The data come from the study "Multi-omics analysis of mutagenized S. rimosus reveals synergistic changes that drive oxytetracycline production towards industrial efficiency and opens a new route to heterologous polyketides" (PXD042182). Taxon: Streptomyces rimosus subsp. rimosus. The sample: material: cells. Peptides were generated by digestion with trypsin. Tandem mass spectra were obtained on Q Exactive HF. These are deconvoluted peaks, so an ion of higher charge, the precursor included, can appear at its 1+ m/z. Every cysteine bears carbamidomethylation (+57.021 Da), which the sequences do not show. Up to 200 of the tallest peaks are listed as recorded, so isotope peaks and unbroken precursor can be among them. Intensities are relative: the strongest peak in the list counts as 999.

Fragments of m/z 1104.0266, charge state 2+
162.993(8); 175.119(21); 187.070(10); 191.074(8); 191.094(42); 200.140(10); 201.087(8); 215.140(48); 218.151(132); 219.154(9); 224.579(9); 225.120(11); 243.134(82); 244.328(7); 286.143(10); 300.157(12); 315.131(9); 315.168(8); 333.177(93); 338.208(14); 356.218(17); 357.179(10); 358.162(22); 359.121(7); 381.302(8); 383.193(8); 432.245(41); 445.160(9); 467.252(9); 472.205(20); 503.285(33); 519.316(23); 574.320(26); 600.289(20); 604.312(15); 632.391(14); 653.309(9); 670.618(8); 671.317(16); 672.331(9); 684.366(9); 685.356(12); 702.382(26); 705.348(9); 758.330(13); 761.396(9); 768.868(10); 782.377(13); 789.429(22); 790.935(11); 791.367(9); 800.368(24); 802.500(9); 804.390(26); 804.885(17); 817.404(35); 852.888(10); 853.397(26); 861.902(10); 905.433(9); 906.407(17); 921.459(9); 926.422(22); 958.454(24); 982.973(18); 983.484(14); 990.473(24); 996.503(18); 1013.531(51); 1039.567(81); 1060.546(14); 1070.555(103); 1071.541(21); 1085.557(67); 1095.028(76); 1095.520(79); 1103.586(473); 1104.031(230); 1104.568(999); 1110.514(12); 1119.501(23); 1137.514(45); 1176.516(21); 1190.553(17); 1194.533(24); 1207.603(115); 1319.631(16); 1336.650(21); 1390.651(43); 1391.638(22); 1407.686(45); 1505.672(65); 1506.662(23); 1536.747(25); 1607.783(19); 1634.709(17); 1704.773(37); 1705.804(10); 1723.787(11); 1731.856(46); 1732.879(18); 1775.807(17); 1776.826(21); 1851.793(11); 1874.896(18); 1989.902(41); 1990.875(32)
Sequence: ELIEDAEAEHGPVDQAAVDAK (0.99)
Modifications: none; Chemical formula: C93H147N25O37; Theoretical neutral mass: 2206.0390 Da; Share of listed intensity explained: 48%; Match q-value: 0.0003; Protein match: CopG family transcriptional regulator (SRIMR7_11940, A0ABY3YXS3); Organism: Streptomyces rimosus; Measured neutral mass: 2206.039 Da; Stretches of unproven order: E1-L2, P12-V13, A20-K21
Matched peaks: 1104.031 is p^2+ | 218.151 is y2 | 1207.603 is y12 | 1070.555 is y11 | 333.177 is y3 | 243.134 is b2 | 1095.520 is p-H2O^2+ isotope | 1095.028 is p-H2O^2+ | 1505.672 is b14 | 1013.531 is y10 | 215.140 is a2 | 1407.686 is y14 | 1137.514 is b10 | 1390.651 is b13 | 432.245 is y4 | 1989.902 is b19 | 1704.773 is b16 | 817.404 is y8 | 503.285 is y5 | 574.320 is y6 | 853.397 is b8-H2O | 702.382 is y7 | 804.390 is y16^2+ | 1536.747 is y15 | 800.368 is b7 | 1194.533 is b11 | 1119.501 is b10-H2O | 926.422 is y18^2+ | 358.162 is int. IED | 1336.650 is y13 | 1176.516 is b11-H2O | 600.289 is b5 | 1607.783 is y16 | 982.973 is y19^2+ | 996.503 is y10-NH3 | 1874.896 is b18 | 1775.807 is b17 | 356.218 is b3 | 804.885 is y16^2+ isotope | 671.317 is b6 | 1319.631 is y13-NH3 | 604.312 is y12^2+ | 983.484 is y19^2+ isotope | 338.208 is b3-H2O | 685.356 is y7-NH3 | 225.120 is b2-H2O | 286.143 is int. AVD | 861.902 is y17^2+ | 187.070 is int. DA | 357.179 is int. AAVD | 852.888 is b16^2+ | 200.140 is y2-H2O | 768.868 is y15^2+ | 684.366 is y7-H2O | 653.309 is b6-H2O | 315.131 is int. DQA | 467.252 is b4-H2O | 445.160 is int. EDAE | 219.154 is y2 isotope | 201.087 is int. AE | 315.168 is y3-H2O